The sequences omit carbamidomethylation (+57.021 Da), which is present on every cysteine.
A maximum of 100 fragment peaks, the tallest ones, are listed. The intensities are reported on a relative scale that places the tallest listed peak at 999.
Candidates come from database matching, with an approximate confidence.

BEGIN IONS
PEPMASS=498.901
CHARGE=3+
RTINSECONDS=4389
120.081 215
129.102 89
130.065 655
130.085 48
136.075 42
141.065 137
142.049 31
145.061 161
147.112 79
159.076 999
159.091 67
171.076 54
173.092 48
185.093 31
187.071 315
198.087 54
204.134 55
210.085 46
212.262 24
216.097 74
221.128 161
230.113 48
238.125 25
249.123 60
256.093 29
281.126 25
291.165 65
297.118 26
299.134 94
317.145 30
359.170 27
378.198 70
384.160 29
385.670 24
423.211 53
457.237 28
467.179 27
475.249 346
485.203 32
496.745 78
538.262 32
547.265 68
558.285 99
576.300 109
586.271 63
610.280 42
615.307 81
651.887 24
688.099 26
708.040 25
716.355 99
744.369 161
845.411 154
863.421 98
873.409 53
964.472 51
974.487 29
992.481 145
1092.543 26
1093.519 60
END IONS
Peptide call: no confident match

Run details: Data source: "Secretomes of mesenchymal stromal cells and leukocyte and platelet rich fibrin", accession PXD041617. The sample under study is from Homo sapiens. Conditioned media (48 h supplement-free culture or L-PRF), 3 kDa ultrafiltration, BCA assay, 10 µg protein trypsin digested; 0.5 µg peptides on Ultimate 3000 nano-LC with Orbitrap Exploris 480, label-free quantitation. Conditions of this sample: material: L-PRF conditioned medium; extract: conditioned medium, 3 kDa ultrafiltration. The peptides result from digestion with trypsin. Fragmentation was done with HCD.